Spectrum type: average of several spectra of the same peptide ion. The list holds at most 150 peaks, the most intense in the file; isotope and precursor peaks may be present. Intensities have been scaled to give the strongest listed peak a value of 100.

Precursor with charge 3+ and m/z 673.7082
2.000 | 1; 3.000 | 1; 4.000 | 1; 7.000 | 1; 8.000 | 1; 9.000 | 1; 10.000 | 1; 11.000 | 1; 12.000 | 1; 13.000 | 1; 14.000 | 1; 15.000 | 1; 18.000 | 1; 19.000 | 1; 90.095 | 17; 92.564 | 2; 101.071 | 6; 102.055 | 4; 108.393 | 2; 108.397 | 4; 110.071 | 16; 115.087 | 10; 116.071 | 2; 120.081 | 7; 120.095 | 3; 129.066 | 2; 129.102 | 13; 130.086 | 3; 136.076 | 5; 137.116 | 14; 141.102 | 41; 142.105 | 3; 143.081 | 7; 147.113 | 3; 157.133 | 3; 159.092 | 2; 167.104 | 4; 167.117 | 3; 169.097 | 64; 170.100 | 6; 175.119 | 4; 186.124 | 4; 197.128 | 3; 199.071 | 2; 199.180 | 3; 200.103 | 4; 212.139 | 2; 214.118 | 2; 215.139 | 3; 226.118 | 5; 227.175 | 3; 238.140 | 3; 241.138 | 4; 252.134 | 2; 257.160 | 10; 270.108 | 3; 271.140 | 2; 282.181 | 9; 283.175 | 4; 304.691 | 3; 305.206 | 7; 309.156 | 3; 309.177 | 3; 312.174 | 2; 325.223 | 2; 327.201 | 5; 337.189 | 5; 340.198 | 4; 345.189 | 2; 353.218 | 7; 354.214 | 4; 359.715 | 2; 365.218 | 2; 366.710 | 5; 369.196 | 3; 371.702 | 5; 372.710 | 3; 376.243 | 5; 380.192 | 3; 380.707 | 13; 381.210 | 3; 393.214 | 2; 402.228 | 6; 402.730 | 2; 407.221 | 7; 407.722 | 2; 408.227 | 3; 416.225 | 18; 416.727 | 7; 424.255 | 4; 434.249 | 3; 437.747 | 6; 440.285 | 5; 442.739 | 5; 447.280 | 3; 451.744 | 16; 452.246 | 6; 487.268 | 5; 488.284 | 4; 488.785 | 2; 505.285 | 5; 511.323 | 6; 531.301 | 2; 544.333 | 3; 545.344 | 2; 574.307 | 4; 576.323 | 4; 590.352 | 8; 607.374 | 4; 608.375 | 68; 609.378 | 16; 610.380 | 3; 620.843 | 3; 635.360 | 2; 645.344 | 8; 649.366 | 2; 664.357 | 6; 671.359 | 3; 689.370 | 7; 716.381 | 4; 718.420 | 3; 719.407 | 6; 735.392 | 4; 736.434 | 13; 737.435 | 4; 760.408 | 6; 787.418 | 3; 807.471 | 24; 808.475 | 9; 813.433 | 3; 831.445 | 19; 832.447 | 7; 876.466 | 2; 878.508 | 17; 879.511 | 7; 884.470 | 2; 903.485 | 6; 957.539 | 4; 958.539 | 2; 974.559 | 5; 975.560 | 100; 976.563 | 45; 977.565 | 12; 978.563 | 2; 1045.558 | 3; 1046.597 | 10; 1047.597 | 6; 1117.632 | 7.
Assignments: 327.20 (y3 +AAR(+10)) | 440.29 (y4 +L) | 511.32 (y5 +A) | 608.38 (y6 +P) | 304.69 (y6(2+)) | 736.43 (y7 +Q) | 807.47 (y8 +A) | 878.51 (y9 +A) | 975.56 (y10 +P) | 488.28 (y10(2+)) | 1046.60 (y11 +A) | 1117.63 (y12 +A) | 169.10 (b2 +AP) | 376.24 (b4 +AK(+8)) | 505.29 (b5 +E) | 760.41 (b8 +SAP) | 380.71 (b8(2+)) | 831.45 (b9 +A) | 416.23 (b9(2+)) | 451.74 (b10(2+) +A) | 487.27 (b11(2+) +A) | 167.12 (y1-H2O) | 719.41 (y7-NH3) | 574.31 (b6-H2O) | 645.34 (b7-H2O) | 371.70 (b8-H2O(2+)) | 813.43 (b9-H2O) | 407.22 (b9-H2O(2+)) | 884.47 (b10-H2O) | 442.74 (b10-H2O(2+)) | 141.10 (a2) | 212.14 (a3) | 115.09 (internal-AA-CO) | 143.08 (internal-AA) | 200.10 (internal-AQ) | 214.12 (internal-AAA) | 226.12 (internal-QP) | 271.14 (internal-AAQ) | 282.18 (internal-PAL) | 305.21 (internal-PAK(+8)) | 353.22 (internal-PALA) | 424.26 (internal-PALAA) | 434.25 (internal-PAK(+8)E) | 101.07 (imm(Q)) | 102.06 (imm(E)) | 142.11 (a2 iso1) | 170.10 (b2 iso1) | 381.21 (b8(2+) iso1) | 407.72 (b9-H2O(2+) iso1) | 416.73 (b9(2+) iso1) | 452.25 (b10(2+) iso1) | 488.79 (y10(2+) iso1) | 609.38 (y6 iso1) | 610.38 (y6 iso2) | 737.44 (y7 iso1) | 808.48 (y8 iso1) | 832.45 (b9 iso1) | 879.51 (y9 iso1) | 976.56 (y10 iso1) | 977.57 (y10 iso2) | 978.56 (y10 iso3) | 1047.60 (y11 iso1)
Peptide matches:
- APAK(+8)ESAPAAAAPAAQPALAAR(+10), probability 0.98
Share of listed intensity explained: 70%; Protein: Dihydrolipoyllysine-residue succinyltransferase component of 2-oxoglutarate dehydrogenase complex (sucB, P0AFG6); Stretches of unproven order: A1-P2, A3-K4, S6-P8, A20-R22

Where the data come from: The material is from Escherichia coli. Which fragmentation method? HCD.